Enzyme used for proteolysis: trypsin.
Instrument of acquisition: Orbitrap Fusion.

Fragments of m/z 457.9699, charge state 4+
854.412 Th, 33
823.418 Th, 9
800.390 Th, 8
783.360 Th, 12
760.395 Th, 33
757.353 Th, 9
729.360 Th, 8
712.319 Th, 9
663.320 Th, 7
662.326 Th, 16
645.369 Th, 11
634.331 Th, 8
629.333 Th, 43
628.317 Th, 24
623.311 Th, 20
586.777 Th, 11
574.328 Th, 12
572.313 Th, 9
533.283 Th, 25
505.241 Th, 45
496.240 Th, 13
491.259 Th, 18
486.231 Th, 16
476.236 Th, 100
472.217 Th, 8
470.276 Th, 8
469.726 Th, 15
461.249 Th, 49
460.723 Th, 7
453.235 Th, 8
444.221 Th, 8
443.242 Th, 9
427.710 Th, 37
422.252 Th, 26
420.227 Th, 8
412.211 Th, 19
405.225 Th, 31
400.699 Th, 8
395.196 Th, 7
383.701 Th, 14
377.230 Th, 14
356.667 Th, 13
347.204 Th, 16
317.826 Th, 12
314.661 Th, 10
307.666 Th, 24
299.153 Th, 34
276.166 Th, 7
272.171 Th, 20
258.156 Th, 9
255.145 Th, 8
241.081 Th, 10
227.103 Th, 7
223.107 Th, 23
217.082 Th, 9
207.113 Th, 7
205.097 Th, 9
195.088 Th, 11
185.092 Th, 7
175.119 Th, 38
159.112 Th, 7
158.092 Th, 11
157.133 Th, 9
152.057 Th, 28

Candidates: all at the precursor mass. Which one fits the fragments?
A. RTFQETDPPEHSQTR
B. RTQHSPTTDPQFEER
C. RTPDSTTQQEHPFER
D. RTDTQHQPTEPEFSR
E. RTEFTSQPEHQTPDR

Answer: A (RTFQETDPPEHSQTR).

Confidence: firm
Labelled peaks:
ion	m/z
y1-NH3	158.092
y1	175.119
b2	258.156
y2	276.166
y5++	314.661
y8+++	317.826
a3	377.230
b3	405.225
y7++	427.710
y8++	476.236
y4	491.259
b4	533.283
y5	628.317
a5	634.331
b5	662.326
y6	757.353
y7	854.412